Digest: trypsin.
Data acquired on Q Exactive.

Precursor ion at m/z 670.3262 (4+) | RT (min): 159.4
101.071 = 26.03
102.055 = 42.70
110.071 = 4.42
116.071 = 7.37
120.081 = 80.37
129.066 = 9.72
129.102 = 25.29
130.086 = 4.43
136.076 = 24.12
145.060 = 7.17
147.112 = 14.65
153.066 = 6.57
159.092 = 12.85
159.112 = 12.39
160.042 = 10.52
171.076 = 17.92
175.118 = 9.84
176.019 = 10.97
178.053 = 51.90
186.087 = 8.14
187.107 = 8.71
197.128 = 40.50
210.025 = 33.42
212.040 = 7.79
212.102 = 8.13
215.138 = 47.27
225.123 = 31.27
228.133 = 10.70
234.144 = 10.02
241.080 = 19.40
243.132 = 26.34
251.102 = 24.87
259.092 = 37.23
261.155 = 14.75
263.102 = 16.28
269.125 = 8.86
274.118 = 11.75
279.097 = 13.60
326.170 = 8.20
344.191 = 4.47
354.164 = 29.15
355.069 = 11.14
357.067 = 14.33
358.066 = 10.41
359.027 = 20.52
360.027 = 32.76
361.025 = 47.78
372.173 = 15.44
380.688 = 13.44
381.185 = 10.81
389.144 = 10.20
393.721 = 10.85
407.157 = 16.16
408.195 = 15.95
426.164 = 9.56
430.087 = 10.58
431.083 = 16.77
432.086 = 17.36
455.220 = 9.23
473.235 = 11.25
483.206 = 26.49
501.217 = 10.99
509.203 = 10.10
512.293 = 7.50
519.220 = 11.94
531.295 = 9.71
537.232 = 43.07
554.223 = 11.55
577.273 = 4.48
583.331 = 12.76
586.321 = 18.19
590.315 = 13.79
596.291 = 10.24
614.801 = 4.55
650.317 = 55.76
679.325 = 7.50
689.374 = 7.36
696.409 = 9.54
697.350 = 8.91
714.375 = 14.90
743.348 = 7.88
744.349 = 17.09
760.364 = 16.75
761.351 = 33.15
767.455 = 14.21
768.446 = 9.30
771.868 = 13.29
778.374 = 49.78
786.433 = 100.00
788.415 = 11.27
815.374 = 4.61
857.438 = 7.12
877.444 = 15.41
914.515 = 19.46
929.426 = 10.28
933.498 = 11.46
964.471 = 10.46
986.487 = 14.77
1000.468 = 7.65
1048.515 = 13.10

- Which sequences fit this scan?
  ELEEISERLEEAGGATSVQIEM(ox)NK (confidence 99%)

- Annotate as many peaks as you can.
  101.07  Imm-Q
102.06  a1+
129.10  y1-H2O+
130.09  y1-NH3+
147.11  y1+
186.09  internal AGG
215.14  a2+
225.12  b2-H2O+
243.13  b2+
261.16  y2+
269.13  y4++
344.19  y3-CH4SO+
354.16  b3-H2O+
372.17  b3+
380.69  y6-H2O++
381.19  y6-NH3++
408.20  y3+
473.24  y4-CH4SO+
483.21  b4-H2O+
501.22  b4+
519.22  y4-H2O+
537.23  y4+
586.32  y5-CH4SO+
596.29  b5-H2O+
614.80  b10++
650.32  y5+
679.33  b11++
714.38  y6-CH4SO+
743.35  b13++
760.36  y6-H2O+
761.35  y6-NH3+
771.87  b14++
778.37  y6+
877.44  y7+
964.47  y8+
986.49  b8+

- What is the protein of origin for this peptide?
  Myosin-6 (MYH6, P13533, Homo sapiens), residues 1144 to 1167 (shared; other genes: 3).